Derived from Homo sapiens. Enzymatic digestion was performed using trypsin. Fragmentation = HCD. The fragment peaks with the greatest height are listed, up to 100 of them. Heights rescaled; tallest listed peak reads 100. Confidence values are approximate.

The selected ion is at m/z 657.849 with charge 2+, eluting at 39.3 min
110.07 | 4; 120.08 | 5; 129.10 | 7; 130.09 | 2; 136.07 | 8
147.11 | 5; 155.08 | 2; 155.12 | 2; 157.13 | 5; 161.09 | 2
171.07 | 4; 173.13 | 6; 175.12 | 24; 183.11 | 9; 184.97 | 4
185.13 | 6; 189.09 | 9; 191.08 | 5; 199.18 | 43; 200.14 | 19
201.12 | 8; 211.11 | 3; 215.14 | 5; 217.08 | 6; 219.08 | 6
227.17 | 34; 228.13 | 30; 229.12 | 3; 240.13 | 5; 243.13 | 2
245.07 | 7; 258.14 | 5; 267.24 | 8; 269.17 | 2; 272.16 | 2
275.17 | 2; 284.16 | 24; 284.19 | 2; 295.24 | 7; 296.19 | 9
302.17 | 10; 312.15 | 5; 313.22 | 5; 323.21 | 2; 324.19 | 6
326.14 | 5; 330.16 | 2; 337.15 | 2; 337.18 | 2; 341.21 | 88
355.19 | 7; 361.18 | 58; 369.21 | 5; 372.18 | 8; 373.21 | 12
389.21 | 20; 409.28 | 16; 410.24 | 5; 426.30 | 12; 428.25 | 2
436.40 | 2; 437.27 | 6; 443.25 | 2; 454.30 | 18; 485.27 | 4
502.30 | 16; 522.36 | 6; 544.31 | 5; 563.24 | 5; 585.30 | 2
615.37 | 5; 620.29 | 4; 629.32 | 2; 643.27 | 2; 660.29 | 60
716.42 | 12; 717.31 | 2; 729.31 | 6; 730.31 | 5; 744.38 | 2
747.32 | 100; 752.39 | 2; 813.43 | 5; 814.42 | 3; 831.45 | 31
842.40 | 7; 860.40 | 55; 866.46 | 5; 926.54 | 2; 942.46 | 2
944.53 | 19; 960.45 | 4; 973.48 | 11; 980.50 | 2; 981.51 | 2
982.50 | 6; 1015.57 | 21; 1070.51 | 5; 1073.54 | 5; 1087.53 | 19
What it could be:
* ILNLLSPSDGER at M+1 (confidence 0.90)
Mods: none
Elemental formula: C56H96N16O20
Calculated monoisotopic mass: 1312.6987 Da
Explained intensity: 58%
Organism: Homo sapiens
Neutral mass: 1313.683 Da (M+1 peak)
Order taken from the database: S8-D9, G10-E11
Peaks accounted for: 175.12: y1, 361.18: y3, 563.24: y5, 660.29: y6, 747.32: y7, 860.40: y8, 973.48: y9, 1087.53: y10, 227.17: b2, 341.21: b3, 454.30: b4, 729.31: y7-H2O, 1070.51: y10-NH3, 323.21: b3-H2O, 324.19: b3-NH3, 437.27: b4-NH3, 199.18: a2, 313.22: a3, 426.30: a4, 173.13: LS-CO internal, 183.11: LS-H2O internal, 200.14: LN-CO internal, 201.12: LS internal, 228.13: LN internal, 428.25: NLLS internal